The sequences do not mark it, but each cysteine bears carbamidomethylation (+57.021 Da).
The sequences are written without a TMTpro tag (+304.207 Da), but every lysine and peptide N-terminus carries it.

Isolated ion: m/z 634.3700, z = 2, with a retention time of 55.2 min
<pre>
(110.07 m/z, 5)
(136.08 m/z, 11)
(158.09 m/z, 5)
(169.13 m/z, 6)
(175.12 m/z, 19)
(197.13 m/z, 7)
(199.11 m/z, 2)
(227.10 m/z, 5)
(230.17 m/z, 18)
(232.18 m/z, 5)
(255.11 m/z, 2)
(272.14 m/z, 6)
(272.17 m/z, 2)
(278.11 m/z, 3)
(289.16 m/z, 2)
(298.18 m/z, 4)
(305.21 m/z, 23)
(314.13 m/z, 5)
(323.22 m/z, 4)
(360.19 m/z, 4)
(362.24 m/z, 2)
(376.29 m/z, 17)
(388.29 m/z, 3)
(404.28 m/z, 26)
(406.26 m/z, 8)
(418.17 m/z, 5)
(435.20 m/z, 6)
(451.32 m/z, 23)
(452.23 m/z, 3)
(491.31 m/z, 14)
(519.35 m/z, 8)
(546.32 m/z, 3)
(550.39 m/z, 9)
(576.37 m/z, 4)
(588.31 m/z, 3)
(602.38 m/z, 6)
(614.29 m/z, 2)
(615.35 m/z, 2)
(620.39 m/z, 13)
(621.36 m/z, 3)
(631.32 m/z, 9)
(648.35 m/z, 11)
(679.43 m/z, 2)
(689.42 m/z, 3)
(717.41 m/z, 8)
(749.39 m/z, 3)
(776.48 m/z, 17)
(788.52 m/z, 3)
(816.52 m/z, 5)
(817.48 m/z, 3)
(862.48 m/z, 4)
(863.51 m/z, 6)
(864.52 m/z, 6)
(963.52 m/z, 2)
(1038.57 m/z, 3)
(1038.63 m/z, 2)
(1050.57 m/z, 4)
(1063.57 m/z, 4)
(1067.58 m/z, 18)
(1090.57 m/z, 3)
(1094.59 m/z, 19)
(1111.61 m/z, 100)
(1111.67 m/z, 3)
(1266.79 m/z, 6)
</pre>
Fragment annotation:
175.12,y1 +R
289.16,y2 +N
452.23,y3 +Y
648.35,y5 +PV
749.39,y6 +T
862.48,y7 +I
406.26,b1 +T
519.35,b2 +I
620.39,b3 +T
816.52,b5 +PV
158.09,y1-NH3
272.14,y2-NH3
435.20,y3-NH3
631.32,y5-NH3
602.38,b3-H2O
788.52,a5
298.18,internal TPV
360.19,internal PVY
136.08,imm(Y)
305.21,whole tag
Candidate sequences:
* TITPVYNR, very strong, 99%
Chemical formula: C51[13C]7H95N13[15N]2O16; Theoretical neutral mass: 1266.7257 Da; Mass error: -0.2 ppm; Explained intensity: 28%; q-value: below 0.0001; Species: Mus musculus; Neutral mass: 1266.725 Da; Order not fixed by the main ion series: P4-V5

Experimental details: Biological source: Mus musculus. Sample conditions: material: chondrocytes; extract: total protein (unenriched); fraction: 06. Cleavage enzyme: trypsin. Instrument used: Orbitrap Fusion Lumos.